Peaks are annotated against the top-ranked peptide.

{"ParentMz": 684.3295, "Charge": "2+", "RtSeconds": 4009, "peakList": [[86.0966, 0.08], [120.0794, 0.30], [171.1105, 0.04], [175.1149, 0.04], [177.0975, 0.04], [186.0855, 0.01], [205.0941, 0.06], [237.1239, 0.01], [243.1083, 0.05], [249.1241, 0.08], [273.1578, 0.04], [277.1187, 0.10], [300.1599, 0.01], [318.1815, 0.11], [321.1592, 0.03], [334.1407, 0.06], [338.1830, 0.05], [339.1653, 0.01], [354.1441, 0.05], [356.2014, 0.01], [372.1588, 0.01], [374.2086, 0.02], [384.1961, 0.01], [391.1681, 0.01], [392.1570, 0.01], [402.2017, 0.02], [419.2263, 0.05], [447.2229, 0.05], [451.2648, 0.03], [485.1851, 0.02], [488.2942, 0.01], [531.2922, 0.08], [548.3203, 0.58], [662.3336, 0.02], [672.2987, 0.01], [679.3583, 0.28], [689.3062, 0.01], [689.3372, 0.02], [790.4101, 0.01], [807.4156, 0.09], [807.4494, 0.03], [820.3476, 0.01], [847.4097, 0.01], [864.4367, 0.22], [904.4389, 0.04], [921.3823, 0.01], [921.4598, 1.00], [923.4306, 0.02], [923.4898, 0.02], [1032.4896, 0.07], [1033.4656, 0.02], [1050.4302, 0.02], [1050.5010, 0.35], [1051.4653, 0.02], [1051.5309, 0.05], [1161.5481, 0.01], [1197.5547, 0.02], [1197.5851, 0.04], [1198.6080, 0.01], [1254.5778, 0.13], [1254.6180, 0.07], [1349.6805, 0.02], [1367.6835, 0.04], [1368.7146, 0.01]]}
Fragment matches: imm(L/I) = 86.0966; imm(F) = 120.0794; b2 = 171.1105; y1 = 175.1149; internal GQ = 186.0855; internal GF = 205.0941; internal GGQ = 243.1083; internal FE-CO = 249.1241; internal FE = 277.1187; b3 = 318.1815; y2-NH3 = 321.1592; internal GFE = 334.1407; y2 = 338.1830; internal PLY = 374.2086; a4 = 419.2263; b4 = 447.2229; y3 = 451.2648; y4-NH3 = 531.2922; y4 = 548.3203; y5-NH3 = 662.3336; b7-NH3 = 672.2987; y5 = 679.3583; b7 = 689.3372; y6 = 807.4156; b8 = 820.3476; y7-NH3 = 847.4097; y7 = 864.4367; y8-NH3 = 904.4389; y8 = 921.4598; y9-H2O = 1032.4896; y9-NH3 = 1033.4656; y9 = 1050.5010; y10 = 1197.5851; y10 M+1 = 1198.6080; y11 = 1254.5778; prec = 1367.6835
Call: LGFEGGQMPLYR
Reliability: 99%
Modified residues: none | Molecular formula: C62H94N16O17S | Protein match: Large ribosomal subunit protein uL15 (rplO, A5VLI6) | Position in protein: 46-57 | Organism: Limosilactobacillus reuteri | Observed mass: 1366.644 Da | Stretches of unproven order: none

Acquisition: The study characterizes membrane vesicles shed by Lactobacillus species and compares the protein content of purified vesicles with that of the producing cell pellets. Vesicles and pellets were harvested at 60 h from anaerobic MRS cultures in biological triplicate and analysed by shotgun proteomics. Conditions of this sample: organism: Lactobacillus reuteri; strain: ATCC 23272; material: cell pellet; time: 60 h growth; medium: MRS broth, anaerobic. The digestion used trypsin. The instrument used was TripleTOF 5600.